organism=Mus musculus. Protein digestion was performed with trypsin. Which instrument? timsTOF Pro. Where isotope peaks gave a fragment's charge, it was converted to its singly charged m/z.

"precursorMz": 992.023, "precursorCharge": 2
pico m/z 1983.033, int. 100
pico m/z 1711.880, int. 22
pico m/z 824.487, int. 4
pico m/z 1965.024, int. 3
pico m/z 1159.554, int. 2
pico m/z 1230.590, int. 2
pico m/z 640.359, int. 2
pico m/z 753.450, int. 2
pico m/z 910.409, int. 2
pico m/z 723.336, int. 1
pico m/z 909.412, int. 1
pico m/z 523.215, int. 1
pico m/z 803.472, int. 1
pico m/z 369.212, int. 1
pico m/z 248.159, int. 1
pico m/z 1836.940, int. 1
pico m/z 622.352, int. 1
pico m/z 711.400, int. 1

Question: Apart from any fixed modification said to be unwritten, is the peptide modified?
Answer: Yes, this peptide has carbamidomethylation on C15.

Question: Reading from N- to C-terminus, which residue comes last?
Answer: K (lysine).

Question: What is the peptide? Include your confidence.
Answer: TGLPSALLAHIWSLC(+57.02)DTK
Confidence: 0.99

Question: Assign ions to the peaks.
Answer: 248.159 = y(2); 369.212 = b(4); 523.215 = y(4); 622.352 = b(7)-H2O; 640.359 = b(7); 723.336 = y(6); 753.450 = b(8); 824.487 = b(9); 909.412 = y(7); 910.409 = y(7) isotope; 1159.554 = y(9); 1230.590 = y(10); 1711.880 = y(15); 1836.940 = b(17); 1983.033 = precursor